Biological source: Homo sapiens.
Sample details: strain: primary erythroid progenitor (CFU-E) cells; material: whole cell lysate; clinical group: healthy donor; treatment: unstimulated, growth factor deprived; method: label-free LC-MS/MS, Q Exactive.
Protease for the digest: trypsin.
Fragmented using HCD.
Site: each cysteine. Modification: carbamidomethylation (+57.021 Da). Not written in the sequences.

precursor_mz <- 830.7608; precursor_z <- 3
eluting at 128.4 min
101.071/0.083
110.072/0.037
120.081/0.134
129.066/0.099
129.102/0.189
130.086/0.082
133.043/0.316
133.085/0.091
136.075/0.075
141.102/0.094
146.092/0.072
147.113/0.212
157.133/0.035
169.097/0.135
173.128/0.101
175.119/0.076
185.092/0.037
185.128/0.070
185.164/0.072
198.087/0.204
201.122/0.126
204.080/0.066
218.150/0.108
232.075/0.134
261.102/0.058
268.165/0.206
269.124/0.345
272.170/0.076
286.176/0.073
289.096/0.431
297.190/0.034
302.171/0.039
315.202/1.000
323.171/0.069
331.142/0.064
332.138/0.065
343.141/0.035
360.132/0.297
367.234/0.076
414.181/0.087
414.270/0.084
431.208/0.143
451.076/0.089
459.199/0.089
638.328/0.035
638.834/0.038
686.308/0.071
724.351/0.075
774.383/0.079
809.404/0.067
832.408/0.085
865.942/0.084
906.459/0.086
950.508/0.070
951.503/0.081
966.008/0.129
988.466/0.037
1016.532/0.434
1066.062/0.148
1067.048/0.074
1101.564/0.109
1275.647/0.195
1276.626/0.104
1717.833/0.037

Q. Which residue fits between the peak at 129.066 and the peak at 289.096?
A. That is a gap of 160.030, so it matches cysteine (C) with carbamidomethylation (residue mass 160.031).

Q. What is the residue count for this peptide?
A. The peptide has 25 residues.

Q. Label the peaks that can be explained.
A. {"y(1) +K": 147.11, "y(2) +A": 218.15, "y(3) +P": 315.20, "y(4) +V": 414.27, "y(10)": 988.47, "y(17)++": 865.94, "y(19)++ +SL": 966.01, "y(20)++ +T": 1016.53, "y(21)++ +V": 1066.06, "b(2) +AG": 129.07, "b(3) +C": 289.10, "b(4) +A": 360.13, "b(5) +V": 459.20, "b(16)++": 809.40, "y(1)-H2O": 129.10, "y(1)-NH3": 130.09, "y(2)-NH3": 201.12, "y(3)-H2O": 297.19, "a(2)": 101.07, "a(3)": 261.10, "a(4)": 332.14, "a(5)": 431.21, "internal PA-CO": 141.10, "internal LA-CO": 157.13, "internal PA": 169.10, "internal LA": 185.13, "internal CA-CO": 204.08, "internal CA": 232.08, "internal AVP": 268.17, "internal TSL": 302.17, "internal CAV": 331.14, "immonium C(cam)": 133.04}

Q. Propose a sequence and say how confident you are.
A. AGCAVTSLLASELTKDDAMAAVPAK
Estimated confidence: firm

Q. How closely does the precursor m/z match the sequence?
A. Expected m/z 830.7575; deviation +4.0 ppm.

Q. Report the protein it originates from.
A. Protein diaphanous homolog 1 (DIAPH1, O60610), residues 1225 to 1249.